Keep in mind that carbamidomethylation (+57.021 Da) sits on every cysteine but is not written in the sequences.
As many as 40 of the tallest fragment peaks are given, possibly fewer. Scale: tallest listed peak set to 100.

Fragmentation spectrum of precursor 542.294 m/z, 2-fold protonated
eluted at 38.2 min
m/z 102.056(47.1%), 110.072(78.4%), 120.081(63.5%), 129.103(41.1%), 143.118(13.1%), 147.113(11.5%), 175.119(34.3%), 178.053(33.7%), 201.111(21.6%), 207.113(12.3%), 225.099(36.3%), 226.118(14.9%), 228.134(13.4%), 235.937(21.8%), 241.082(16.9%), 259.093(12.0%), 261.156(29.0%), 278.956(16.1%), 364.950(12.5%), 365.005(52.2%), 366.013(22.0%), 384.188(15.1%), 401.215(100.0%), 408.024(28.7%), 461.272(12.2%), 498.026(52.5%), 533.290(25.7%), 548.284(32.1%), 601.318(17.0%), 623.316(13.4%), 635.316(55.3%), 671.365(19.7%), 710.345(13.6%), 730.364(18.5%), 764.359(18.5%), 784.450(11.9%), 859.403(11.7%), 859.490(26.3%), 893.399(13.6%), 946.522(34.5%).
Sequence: HSLGLDSLNK
Reliability: high
Molecular formula: C46H78N14O16
Calculated mass: 1082.5720 Da
Share of listed intensity explained: 29%
Protein: Mastermind-like protein 1 (MAML1, Q92585)
Protein positions: 179-188
Taxon: Homo sapiens
Neutral mass: 1082.573 Da
Ions assigned: y1 (147.113) | y2 (261.156) | y4 (461.272) | y8 (859.490) | y9 (946.522) | b2 (225.099) | b6 (623.316) | b7 (710.345) | y1-H2O (129.103) | p-H2O++ (533.290) | imm(H) (110.072)

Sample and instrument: Species sampled: Homo sapiens. Recorded for this sample: strain: NB4; material: cells; extract: neutravidin pulldown of biotinylated proteins; method: BioID, label-free DDA, Q Exactive HF-X. Cleavage enzyme: trypsin. Ion dissociation was performed by HCD.